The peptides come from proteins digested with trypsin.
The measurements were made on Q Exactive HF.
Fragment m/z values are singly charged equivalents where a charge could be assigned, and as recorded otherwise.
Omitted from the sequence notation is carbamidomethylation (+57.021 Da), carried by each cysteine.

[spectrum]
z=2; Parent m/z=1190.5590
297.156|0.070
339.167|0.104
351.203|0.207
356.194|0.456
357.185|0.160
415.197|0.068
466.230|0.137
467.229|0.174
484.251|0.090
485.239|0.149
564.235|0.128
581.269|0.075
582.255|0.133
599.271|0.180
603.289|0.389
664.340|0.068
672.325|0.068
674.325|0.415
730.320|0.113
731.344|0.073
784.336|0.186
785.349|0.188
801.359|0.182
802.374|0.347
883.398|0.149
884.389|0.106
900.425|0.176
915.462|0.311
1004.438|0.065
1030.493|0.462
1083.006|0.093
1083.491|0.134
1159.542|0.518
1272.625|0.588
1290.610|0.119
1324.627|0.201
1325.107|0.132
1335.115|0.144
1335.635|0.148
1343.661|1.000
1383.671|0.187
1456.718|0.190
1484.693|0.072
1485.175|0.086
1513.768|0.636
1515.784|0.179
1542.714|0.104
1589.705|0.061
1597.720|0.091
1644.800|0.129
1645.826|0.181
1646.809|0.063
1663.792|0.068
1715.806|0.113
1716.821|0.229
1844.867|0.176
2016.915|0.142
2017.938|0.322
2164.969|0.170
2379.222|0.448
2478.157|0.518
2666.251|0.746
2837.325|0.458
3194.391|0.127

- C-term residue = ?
  It is lysine (K).

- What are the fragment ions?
  y3 +FGK 351.203
y4 +D 466.230
y5 +H 603.289
y6 +A 674.325
y7 +Q 802.374
y8 +I 915.462
y9 +D 1030.493
y10 +E 1159.542
y11 +L 1272.625
y12 +A 1343.661
y12 2+ 672.325
y14 +GL 1513.768
y7-NH3 785.349

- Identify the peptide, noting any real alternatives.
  {"TVFGDEAM(ox)GLALEDIQAHDFGK": "confident, 99%"}

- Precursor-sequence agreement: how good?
  That is an error of -0.8 ppm, since the calculated m/z is 1190.5599.

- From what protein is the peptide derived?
  60 kDa heat shock protein, mitochondrial (hspd1, Q803B0), residues 323 to 344.

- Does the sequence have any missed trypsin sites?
  Zero missed sites.